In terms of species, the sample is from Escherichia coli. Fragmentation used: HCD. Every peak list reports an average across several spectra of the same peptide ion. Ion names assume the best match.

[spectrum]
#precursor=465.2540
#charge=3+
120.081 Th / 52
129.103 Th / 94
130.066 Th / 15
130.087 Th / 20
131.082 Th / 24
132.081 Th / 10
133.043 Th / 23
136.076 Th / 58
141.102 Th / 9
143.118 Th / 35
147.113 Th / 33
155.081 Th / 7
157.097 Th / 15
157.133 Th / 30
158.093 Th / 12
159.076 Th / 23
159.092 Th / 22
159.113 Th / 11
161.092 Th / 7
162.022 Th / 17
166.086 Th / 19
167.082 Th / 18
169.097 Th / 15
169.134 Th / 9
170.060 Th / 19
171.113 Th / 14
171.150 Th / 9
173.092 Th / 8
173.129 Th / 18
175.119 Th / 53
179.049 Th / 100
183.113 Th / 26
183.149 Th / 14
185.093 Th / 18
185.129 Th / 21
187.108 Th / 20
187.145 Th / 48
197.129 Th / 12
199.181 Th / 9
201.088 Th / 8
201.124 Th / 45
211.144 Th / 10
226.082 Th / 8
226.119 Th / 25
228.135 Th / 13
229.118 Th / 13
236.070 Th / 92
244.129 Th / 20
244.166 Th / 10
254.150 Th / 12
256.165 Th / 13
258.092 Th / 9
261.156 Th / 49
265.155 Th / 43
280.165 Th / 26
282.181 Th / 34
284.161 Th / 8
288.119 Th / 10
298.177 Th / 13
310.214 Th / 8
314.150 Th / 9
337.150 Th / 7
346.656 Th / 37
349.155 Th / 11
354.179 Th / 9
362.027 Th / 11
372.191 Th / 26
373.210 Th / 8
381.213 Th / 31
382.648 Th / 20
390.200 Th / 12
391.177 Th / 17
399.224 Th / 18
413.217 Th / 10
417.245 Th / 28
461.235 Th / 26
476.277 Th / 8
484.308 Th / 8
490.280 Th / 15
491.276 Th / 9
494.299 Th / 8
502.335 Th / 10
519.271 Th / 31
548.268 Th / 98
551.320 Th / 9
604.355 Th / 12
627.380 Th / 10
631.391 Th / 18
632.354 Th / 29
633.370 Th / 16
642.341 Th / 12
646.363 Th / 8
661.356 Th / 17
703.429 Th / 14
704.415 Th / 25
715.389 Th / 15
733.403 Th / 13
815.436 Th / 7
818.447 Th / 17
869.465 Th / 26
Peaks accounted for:
- y5+, 548.268
- y1-H2O+, 129.103
- Imm-F, 120.081
- y2+, 261.156
- y1+, 147.113
- b4+, 519.271
- b5+, 632.354
- y3-H2O+, 372.191
- y4+, 461.235
- y2++, 131.082
- Imm-W, 159.092
- y1-NH3+, 130.087
- y2-NH3+, 244.129
- int(WFG), 391.177
- y6+, 661.356
- b6-H2O+, 715.389
- b6+, 733.403
- a5+, 604.355
- b2++, 158.093
- y3+, 390.200
- int(SAE), 288.119
- a4+, 491.276
- int(TLSA), 373.210
Best match: KWFGITLSAENK 0.99
Modifications: none
Formula: C65H100N16O18
Calculated monoisotopic mass: 1392.7402 Da